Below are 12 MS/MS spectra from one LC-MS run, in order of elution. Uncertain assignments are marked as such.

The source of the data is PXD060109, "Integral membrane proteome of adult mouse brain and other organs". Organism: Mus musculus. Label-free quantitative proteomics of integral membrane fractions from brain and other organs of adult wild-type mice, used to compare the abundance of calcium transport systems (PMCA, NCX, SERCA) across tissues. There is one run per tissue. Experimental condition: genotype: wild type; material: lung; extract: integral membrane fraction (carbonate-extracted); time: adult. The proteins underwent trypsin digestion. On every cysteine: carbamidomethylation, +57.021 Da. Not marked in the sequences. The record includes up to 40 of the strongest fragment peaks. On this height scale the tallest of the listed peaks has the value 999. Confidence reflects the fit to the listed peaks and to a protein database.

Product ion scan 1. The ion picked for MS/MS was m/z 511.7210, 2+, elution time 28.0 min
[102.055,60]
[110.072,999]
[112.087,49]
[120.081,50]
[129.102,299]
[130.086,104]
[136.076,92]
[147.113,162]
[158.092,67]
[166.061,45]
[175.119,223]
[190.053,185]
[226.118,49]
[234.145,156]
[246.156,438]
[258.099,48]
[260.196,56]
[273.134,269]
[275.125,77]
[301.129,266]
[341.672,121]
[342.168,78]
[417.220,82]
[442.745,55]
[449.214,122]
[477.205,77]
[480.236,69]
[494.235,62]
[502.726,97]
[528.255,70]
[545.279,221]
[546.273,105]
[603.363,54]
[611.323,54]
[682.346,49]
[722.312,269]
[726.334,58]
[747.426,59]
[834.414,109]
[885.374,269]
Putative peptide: HYTEMDAR
How sure: 99%
Backbone bonds with an ion: 4 of 7; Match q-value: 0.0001; Observed mass: 1021.427 Da
Peak labels: y1 (175.119) | y2 (246.156) | y6 (722.312) | y7 (885.374) | b2 (301.129) | y1-NH3 (158.092) | a2 (273.134) | immonium E (102.055) | immonium H (110.072) | immonium R-NH3 (112.087) | immonium Y (136.076)

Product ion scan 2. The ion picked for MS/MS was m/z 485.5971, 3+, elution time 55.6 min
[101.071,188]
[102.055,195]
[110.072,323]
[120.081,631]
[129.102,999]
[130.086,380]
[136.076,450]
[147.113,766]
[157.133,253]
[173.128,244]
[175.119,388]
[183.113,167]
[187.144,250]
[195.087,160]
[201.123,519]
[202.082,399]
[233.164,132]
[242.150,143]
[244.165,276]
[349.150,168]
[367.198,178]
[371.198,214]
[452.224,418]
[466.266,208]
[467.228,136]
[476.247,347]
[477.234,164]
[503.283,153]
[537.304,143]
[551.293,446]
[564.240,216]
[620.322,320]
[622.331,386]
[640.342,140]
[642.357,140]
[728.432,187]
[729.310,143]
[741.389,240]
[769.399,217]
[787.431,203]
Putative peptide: none found
Observed mass: 1453.769 Da

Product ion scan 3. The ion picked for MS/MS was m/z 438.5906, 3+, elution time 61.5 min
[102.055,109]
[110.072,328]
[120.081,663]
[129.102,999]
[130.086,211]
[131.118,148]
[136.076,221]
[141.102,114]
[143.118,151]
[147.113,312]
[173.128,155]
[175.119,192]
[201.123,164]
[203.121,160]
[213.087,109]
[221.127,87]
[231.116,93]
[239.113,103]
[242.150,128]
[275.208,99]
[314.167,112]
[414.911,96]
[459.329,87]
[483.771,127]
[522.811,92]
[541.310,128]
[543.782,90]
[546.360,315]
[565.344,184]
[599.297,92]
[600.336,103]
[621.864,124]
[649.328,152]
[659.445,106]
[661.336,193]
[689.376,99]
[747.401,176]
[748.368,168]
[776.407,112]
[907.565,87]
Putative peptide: APTHTFLSALKK
How sure: 99%
Backbone bonds with an ion: 8 of 11; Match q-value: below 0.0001; Observed mass: 1312.750 Da
Peak labels: y1 (147.113) | y2 (275.208) | y4 (459.329) | y5 (546.360) | y6 (659.445) | y8 (907.565) | y9++ (522.811) | y11++ (621.864) | y11+++ (414.911) | y1-H2O (129.102) | y1-NH3 (130.086) | a2 (141.102) | a3 (242.150) | immonium H (110.072) | immonium F (120.081)

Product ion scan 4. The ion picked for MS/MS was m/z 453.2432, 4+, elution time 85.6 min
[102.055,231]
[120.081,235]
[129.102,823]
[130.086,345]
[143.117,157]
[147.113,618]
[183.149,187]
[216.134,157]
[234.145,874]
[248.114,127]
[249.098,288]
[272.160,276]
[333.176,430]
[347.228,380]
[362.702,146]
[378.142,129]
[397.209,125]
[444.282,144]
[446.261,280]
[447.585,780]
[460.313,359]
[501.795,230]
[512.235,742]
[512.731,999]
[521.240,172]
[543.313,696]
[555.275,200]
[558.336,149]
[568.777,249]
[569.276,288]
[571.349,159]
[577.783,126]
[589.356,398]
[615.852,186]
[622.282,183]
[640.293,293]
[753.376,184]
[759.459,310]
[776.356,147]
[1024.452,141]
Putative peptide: QHEVFERDIIPLGEK
How sure: 90%
Backbone bonds with an ion: 6 of 14; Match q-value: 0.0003; Observed mass: 1808.944 Da
Peak labels: y1 (147.113) | y3 (333.176) | y4 (446.261) | y5 (543.313) | y5++ (272.160) | b8++ (521.240) | b9++ (577.783) | y1-H2O (129.102) | y1-NH3 (130.086) | b2-H2O (248.114) | b2-NH3 (249.098) | b3-NH3 (378.142) | b8-NH3 (1024.452) | b8-H2O++ (512.235) | b8-NH3++ (512.731) | b9-H2O++ (568.777) | internal-PLGE (397.209) | immonium E (102.055) | immonium F (120.081) | b9-H2O++ M+1 (569.276)
Likely interfering peptide: QDLDKGLELISK, charge 3, m/z 453.59; its peaks: y2 (234.145) | y3 (347.228) | y4 (460.313) | y5 (589.356) | y7 (759.459)

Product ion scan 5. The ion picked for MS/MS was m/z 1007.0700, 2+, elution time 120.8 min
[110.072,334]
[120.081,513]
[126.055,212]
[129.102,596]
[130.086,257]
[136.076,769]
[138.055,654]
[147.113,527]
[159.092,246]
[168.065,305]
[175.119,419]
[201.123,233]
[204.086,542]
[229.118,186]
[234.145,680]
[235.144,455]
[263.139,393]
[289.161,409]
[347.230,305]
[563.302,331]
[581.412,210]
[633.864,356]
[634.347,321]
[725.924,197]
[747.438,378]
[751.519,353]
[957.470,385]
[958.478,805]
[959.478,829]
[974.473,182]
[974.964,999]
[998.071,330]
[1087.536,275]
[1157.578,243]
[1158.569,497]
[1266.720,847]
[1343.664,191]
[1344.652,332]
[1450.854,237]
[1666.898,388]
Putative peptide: RILVVGIGNSAADIASELSK
How sure: 90%
Backbone bonds with an ion: 8 of 19; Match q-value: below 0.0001; Observed mass: 2012.125 Da
Peak labels: y1 (147.113) | y2 (234.145) | y3 (347.230) | y5 (563.302) | y6 (634.347) | y7 (747.438) | b5 (581.412) | b7 (751.519) | b13 (1266.720) | b13++ (633.864) | b15 (1450.854) | b15++ (725.924) | b17 (1666.898) | y1-H2O (129.102) | y1-NH3 (130.086) | prec-H2O++ (998.071)

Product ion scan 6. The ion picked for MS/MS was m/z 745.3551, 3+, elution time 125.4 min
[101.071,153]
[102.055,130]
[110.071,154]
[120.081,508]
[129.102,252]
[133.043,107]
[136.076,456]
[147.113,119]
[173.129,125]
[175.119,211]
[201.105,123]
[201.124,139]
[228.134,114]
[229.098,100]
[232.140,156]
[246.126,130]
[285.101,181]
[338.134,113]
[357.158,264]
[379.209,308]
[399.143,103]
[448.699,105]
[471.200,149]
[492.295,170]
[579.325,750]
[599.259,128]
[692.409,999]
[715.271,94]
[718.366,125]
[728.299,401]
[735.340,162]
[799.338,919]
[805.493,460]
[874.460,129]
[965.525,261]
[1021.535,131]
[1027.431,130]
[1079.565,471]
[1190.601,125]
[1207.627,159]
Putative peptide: M[Oxidation]HNSLEAPMQNCIISIFGR
How sure: 99%
Backbone bonds with an ion: 16 of 18; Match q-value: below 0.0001; Observed mass: 2233.043 Da
Peak labels: y1 (175.119) | y2 (232.140) | y3 (379.209) | y4 (492.295) | y5 (579.325) | y6 (692.409) | y7 (805.493) | y8 (965.525) | y9 (1079.565) | y10 (1207.627) | y12++ (718.366) | b2 (285.101) | b3 (399.143) | b5 (599.259) | b6 (728.299) | b7 (799.338) | b8++ (448.699) | b9 (1027.431) | y10-NH3 (1190.601) | b7-CH4SO (735.340) | internal-SL-CO (173.129) | internal-SL (201.124) | internal-PMQ (357.158) | internal-PMQN (471.200) | immonium Q (101.071) | immonium E (102.055) | immonium H (110.071) | immonium F (120.081) | immonium C(cam) (133.043)

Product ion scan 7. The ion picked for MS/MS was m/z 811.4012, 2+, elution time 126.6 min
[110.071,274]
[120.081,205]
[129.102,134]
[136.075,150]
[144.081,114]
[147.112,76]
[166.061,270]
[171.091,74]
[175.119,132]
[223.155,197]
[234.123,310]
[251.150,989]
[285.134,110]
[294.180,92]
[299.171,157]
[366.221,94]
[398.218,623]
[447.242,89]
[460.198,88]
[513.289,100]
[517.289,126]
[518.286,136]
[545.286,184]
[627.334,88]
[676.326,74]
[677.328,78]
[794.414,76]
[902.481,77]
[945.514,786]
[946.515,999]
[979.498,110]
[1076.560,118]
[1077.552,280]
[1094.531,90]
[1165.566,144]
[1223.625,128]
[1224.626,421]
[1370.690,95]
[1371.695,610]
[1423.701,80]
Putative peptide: AQSAVADWVYNELR
How sure: 90%
Backbone bonds with an ion: 4 of 13; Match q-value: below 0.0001; Observed mass: 1620.788 Da
Peak labels: y1 (175.119) | y7 (979.498) | y8 (1094.531) | y9 (1165.566) | y5-NH3 (677.328) | immonium Y (136.075)

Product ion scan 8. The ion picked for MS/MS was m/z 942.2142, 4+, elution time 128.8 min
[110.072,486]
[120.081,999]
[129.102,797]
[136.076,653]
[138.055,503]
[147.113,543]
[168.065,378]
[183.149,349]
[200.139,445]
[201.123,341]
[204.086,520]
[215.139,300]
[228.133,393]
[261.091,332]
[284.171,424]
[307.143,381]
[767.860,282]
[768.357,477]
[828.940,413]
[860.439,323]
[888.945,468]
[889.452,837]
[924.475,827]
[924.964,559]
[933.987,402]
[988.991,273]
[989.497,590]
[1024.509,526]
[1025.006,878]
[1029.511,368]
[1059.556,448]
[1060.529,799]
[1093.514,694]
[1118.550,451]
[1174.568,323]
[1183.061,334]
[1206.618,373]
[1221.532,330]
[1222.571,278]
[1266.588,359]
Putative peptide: EMIESMKEGSVVVDLAAEAGGNFETTKPGELYVHK
How sure: 90%
Backbone bonds with an ion: 10 of 34; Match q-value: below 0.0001; Observed mass: 3764.828 Da
Peak labels: y1 (147.113) | y2 (284.171) | y15++ (860.439) | y16++ (888.945) | y17++ (924.475) | y18++ (988.991) | y19++ (1024.509) | b2 (261.091) | b14++ (767.860) | b23++ (1183.061) | y1-H2O (129.102) | immonium H (110.072) | immonium F (120.081) | immonium Y (136.076) | b14++ M+1 (768.357) | y16++ M+1 (889.452) | y18++ M+1 (989.497) | y19++ M+1 (1025.006)

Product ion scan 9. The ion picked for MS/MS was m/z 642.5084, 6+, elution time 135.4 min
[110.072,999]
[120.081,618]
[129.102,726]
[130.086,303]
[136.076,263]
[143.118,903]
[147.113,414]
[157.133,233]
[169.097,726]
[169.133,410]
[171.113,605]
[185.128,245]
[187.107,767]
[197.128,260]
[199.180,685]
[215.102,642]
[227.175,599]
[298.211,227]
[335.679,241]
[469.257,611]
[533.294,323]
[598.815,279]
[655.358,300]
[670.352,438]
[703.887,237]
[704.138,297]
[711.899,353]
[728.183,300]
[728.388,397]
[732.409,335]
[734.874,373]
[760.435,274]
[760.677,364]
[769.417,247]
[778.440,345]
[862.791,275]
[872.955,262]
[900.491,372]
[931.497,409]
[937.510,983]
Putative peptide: VDPVNFKLLSHCLLVTLASHHPADFTPAVHASLDK
How sure: 60%
Observed mass: 3849.007 Da
Peak labels: y1 (147.113) | y5 (533.294) | y6 (670.352) | y6++ (335.679) | y7 (769.417) | y9 (937.510) | y9++ (469.257) | y14++ (734.874) | b2 (215.102) | y1-H2O (129.102) | y1-NH3 (130.086) | a2 (187.107) | immonium H (110.072) | immonium F (120.081)

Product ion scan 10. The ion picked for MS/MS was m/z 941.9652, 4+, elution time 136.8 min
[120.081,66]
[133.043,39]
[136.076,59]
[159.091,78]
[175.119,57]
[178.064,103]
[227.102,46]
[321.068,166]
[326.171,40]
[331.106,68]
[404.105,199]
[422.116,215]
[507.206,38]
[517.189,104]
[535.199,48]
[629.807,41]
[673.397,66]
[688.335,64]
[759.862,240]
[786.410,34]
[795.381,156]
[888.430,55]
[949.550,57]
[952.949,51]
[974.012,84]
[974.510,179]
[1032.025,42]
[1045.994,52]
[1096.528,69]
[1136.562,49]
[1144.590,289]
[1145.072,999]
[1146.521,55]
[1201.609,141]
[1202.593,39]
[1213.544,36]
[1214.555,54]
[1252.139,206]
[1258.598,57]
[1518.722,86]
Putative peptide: GFPEVSFQPTSVVVVTWESVAPYGGPSSSPAEEGKR
How sure: 90%
Backbone bonds with an ion: 9 of 35; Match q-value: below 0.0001; Observed mass: 3763.832 Da
Peak labels: y1 (175.119) | y7 (786.410) | y13 (1258.598) | y13++ (629.807) | y15 (1518.722) | y15++ (759.862) | y16++ (795.381) | y18++ (888.430) | y19++ (952.949) | y20++ (1045.994) | y21++ (1096.528) | internal-PEV (326.171) | internal-PEVSFQ (688.335) | immonium F (120.081) | immonium Y (136.076) | immonium W (159.091)

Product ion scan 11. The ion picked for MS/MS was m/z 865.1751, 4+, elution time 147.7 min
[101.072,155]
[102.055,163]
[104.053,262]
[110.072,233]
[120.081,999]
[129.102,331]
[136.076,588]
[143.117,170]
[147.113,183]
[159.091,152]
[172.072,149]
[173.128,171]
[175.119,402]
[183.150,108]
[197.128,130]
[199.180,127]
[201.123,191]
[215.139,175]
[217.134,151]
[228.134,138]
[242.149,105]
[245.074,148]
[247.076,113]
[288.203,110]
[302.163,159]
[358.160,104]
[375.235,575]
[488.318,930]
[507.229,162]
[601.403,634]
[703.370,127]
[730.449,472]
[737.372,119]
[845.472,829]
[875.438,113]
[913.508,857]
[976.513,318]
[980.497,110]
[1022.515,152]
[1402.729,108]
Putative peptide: GNNPFFDELFFYNVHITPSELMDEIISIR
How sure: 90%
Backbone bonds with an ion: 10 of 28; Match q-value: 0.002; Observed mass: 3456.671 Da
Peak labels: y1 (175.119) | y2 (288.203) | y3 (375.235) | y4 (488.318) | y5 (601.403) | y6 (730.449) | y7 (845.472) | y8 (976.513) | y12 (1402.729) | b2 (172.072) | internal-IS-CO (173.128) | internal-IT-H2O (197.128) | internal-IS (201.123) | internal-IT (215.139) | internal-MD (247.076) | internal-DEL (358.160) | immonium E (102.055) | immonium M (104.053) | immonium H (110.072) | immonium F (120.081) | immonium Y (136.076)

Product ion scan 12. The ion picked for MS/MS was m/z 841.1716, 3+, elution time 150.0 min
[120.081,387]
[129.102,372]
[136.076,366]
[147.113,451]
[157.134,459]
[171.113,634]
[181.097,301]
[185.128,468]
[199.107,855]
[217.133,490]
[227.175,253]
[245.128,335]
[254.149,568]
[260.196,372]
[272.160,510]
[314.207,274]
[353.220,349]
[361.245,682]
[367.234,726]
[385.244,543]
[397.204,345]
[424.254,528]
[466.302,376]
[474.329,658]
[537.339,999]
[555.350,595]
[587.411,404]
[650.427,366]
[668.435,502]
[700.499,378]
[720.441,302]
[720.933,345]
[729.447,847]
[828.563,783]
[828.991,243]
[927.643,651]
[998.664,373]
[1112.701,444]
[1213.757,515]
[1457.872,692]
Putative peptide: ALSLLGLPTPTPFTNAVQLLLTLK
How sure: 99%
Backbone bonds with an ion: 16 of 23; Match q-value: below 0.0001; Observed mass: 2520.493 Da
Peak labels: y1 (147.113) | y2 (260.196) | y3 (361.245) | y4 (474.329) | y5 (587.411) | y6 (700.499) | y7 (828.563) | y9 (998.664) | y10 (1112.701) | y11 (1213.757) | y13 (1457.872) | y13++ (729.447) | b2 (185.128) | b3 (272.160) | b4 (385.244) | b6 (555.350) | b7 (668.435) | y1-H2O (129.102) | y13-H2O++ (720.441) | y13-NH3++ (720.933) | b3-H2O (254.149) | b4-H2O (367.234) | b6-H2O (537.339) | b7-H2O (650.427) | a2 (157.134) | internal-LG (171.113) | internal-PT-H2O (181.097) | internal-PT (199.107) | internal-PF-CO (217.133) | internal-LL (227.175) | internal-PF (245.128) | internal-LSL (314.207) | immonium F (120.081)